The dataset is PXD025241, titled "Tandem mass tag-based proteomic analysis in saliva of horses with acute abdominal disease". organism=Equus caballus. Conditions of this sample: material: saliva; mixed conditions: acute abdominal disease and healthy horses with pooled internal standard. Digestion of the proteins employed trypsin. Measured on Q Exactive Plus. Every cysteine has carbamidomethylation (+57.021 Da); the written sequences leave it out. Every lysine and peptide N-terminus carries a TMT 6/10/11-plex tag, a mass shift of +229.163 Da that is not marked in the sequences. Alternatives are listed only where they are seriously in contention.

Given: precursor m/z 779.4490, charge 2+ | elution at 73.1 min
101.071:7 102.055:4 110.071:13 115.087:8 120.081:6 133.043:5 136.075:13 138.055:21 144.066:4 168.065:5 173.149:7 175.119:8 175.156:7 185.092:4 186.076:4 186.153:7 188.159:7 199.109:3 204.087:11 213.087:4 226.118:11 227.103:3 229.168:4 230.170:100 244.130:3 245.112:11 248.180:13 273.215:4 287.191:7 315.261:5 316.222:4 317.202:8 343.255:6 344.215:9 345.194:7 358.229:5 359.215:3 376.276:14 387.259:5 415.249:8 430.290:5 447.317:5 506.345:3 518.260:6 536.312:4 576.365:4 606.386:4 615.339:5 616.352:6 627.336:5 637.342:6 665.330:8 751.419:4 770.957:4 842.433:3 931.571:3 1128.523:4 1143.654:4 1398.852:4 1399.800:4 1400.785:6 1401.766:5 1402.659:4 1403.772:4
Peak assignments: 376.276 y1 +K, 447.317 y2 +A, 576.365 y3 +E, 931.571 y6 +ELI, 1143.654 y8 +PD, 344.215 b1 +N, 415.249 b2 +A, 627.336 b4 +PD, 430.290 y2-17, 316.222 a1, 387.259 a2, 102.055 imm. E, 230.170 cleaved tag
Suggested sequence: NAPDELIEAK
Reliability: 0.80
Other contenders: n/a
Measured neutral mass: 1556.883 Da